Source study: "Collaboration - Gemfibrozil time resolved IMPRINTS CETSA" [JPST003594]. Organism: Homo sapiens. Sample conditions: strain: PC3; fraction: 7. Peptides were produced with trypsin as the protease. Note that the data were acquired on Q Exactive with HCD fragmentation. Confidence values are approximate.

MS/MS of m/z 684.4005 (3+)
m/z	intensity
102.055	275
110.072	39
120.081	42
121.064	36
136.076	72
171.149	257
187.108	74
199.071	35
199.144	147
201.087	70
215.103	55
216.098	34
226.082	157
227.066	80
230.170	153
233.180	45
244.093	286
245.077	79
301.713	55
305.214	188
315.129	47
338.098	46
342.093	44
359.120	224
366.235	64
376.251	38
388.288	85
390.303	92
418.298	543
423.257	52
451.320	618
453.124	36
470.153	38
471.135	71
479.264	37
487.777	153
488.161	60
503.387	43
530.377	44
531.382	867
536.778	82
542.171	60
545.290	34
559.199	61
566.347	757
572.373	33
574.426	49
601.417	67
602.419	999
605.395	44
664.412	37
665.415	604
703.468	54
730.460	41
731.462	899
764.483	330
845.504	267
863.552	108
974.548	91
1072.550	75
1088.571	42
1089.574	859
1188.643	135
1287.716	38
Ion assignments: y(1) (451.320) | y(2) (566.347) | y(3) (665.415) | y(4) (764.483) | y(5) (863.552) | b(1) (418.298) | b(2) (531.382) | b(3) (602.419) | b(4) (731.462) | b(5) (845.504) | b(6) (974.548) | b(7) (1089.574) | b(8) (1188.643) | b(9) (1287.716) | b(7)-NH3 (1072.550) | a(1) (390.303) | a(2) (503.387) | a(3) (574.426) | a(4) (703.468) | int(VV-CO) (171.149) | int(DV-CO) (187.108) | int(VV) (199.144) | int(AE) (201.087) | int(DV) (215.103) | int(EN-CO) (216.098) | int(EN-H2O) (226.082) | int(ED-H2O) (227.066) | int(EN) (244.093) | int(ED) (245.077) | int(AEN) (315.129) | int(NED) (359.120) | int(ENED) (488.161) | Imm-E (102.055) | tag ion (305.214)
Call: [+304.2071]-LLAENEDVVVVDK[+304.2071] (0.99)
Chemical formula: C79[13C]14H157N17[15N]4O29; Monoisotopic mass: 2050.1807 Da; Share of listed intensity explained: 85%; Backbone bonds with an ion: 12 of 12; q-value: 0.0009; Source protein: Pseudouridylate synthase RPUSD2 (RPUSD2, Q8IZ73); Species: Homo sapiens; Residues whose order the peaks leave open: none